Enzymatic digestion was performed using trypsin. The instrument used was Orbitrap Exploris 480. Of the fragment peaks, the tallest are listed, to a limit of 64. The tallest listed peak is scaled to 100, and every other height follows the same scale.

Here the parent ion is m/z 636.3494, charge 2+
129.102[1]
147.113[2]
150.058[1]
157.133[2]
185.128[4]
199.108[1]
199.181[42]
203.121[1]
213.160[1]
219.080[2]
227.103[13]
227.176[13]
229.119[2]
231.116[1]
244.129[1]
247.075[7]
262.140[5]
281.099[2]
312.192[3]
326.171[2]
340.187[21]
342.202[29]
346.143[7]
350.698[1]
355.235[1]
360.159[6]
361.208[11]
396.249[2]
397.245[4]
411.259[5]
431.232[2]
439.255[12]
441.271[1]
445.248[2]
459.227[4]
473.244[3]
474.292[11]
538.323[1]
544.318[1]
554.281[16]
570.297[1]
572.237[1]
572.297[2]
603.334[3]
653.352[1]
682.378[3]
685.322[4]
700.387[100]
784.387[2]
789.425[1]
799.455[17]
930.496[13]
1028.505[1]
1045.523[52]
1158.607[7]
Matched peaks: 129.102 = y1-H2O+ | 147.113 = y1+ | 199.108 = internal PE-CO | 199.181 = a2+ | 203.121 = internal MV-CO | 213.160 = internal IV | 219.080 = internal DM-CO | 227.103 = internal PE | 227.176 = b2+ | 229.119 = internal LD | 231.116 = internal MV | 244.129 = y2-H2O+ | 247.075 = internal DM | 262.140 = y2+ | 326.171 = internal VPE | 340.187 = internal PEI | 342.202 = b3+ | 346.143 = internal DMV | 350.698 = y6++ | 360.159 = internal LDM | 361.208 = y3+ | 439.255 = internal VPEI | 445.248 = a4+ | 459.227 = internal LDMV | 473.244 = b4+ | 474.292 = y4+ | 554.281 = internal PEIVD | 603.334 = y5+ | 682.378 = y6-H2O+ | 700.387 = y6+ | 799.455 = y7+ | 930.496 = y8+ | 1028.505 = y9-NH3+ | 1045.523 = y9+ | 1158.607 = y10+
Potential peptides:
1) LLDMVPEIVDK - very strong, 99%
Modifications: none | Chemical formula: C57H98N12O18S | Error: -0.0 ppm | Cleavages seen: 10 of 10 | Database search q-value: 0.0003 | Precursor neutral mass: 1270.684 Da | Stretches of unproven order: none